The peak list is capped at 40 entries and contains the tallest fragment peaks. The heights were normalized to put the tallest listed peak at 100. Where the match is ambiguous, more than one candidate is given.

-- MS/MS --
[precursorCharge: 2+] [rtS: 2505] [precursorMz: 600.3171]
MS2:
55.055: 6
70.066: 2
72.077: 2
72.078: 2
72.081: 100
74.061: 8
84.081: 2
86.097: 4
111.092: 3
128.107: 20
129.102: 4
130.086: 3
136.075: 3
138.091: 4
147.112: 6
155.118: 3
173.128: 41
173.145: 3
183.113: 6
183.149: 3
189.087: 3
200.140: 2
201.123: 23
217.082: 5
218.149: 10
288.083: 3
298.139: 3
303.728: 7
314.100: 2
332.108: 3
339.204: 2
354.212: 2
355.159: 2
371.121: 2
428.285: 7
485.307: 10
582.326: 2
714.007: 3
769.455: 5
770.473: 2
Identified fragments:
147.11 y(1)
218.15 y(2)
428.29 y(4)
485.31 y(5)
769.46 y(8)
201.12 b(2)
129.10 y(1)-18
130.09 y(1)-17
200.14 y(2)-18
582.33 y(6)-17
183.11 b(2)-18
298.14 b(3)-18
173.13 a(2)
189.09 int. TD-28
217.08 int. TD
288.08 int. DDG
314.10 int. TDD-18
332.11 int. TDD
339.20 int. GPIA
70.07 immonium P
72.08 immonium V
74.06 immonium T
84.08 immonium K-17
86.10 immonium L/I
Best hit: VTDDGLNGPIAK [99%]
Share of listed intensity explained: 79% | Backbone bonds with an ion: 6 of 11 | Taxon: Fructobacillus tropaeoli

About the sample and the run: Sample species: Fructobacillus tropaeoli. Sample conditions: strain: CRL 2034; material: cell-free extract; medium: MRSf; time: 24 h growth; extract: size-exclusion chromatography selenium peak fraction, trypsin digest. The protein sample was treated with trypsin for digestion. Tandem mass spectra were obtained on Q Exactive HF by means of HCD fragmentation.